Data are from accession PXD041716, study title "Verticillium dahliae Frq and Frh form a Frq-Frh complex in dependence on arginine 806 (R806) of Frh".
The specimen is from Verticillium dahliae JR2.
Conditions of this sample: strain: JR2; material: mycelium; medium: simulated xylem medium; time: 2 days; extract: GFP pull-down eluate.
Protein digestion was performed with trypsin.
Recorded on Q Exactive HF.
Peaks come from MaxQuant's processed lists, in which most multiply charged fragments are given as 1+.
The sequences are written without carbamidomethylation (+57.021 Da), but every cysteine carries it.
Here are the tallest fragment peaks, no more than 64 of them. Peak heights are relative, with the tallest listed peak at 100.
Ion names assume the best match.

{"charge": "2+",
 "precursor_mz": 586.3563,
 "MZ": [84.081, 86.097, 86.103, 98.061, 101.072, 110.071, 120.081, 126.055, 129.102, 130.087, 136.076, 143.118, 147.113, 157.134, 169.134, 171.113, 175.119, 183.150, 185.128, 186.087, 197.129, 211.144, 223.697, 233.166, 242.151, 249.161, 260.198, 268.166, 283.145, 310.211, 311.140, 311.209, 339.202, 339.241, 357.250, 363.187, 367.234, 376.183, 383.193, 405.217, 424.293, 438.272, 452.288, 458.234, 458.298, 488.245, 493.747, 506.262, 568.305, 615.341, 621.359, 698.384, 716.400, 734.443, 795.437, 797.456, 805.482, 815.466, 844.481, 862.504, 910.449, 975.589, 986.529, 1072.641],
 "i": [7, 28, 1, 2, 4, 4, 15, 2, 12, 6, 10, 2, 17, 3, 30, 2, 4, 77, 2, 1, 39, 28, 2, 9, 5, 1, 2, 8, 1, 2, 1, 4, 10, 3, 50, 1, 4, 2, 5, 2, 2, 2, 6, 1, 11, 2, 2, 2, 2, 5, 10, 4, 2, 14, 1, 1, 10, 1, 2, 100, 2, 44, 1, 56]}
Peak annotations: y1 147.113 | y2 260.198 | y3 357.250 | y4 458.298 | y5 621.359 | y6 734.443 | y7 805.482 | y8 862.504 | y9 975.589 | y10 1072.641 | b2 197.129 | b3 310.211 | b4 367.234 | b5 438.272 | b8 815.466 | y1-H2O 129.102 | y1-NH3 130.087 | y3-H2O 339.241 | b8-H2O 797.456 | a2 169.134 | internal-IG-CO 143.118 | internal-AL-CO 157.134 | internal-IG 171.113 | internal-PI-CO 183.150 | internal-AL 185.128 | internal-PI 211.144 | internal-IGA 242.151 | internal-PIG 268.166 | internal-PIGA 339.202 | internal-PIGAL 452.288 | imm(K-NH3) 84.081 | imm(L/I) 86.097 | imm(Y) 136.076
Sequence: VPIGALYTPLK [99%]
PTMs: none
Elemental formula: C57H94N12O14
Calculated mass: 1170.7012 Da
Precursor error: -2.7 ppm
Matched intensity: 87%
Observed mass: 1170.698 Da
Peptide ends: one end was not made by the enzyme
Order taken from the database: none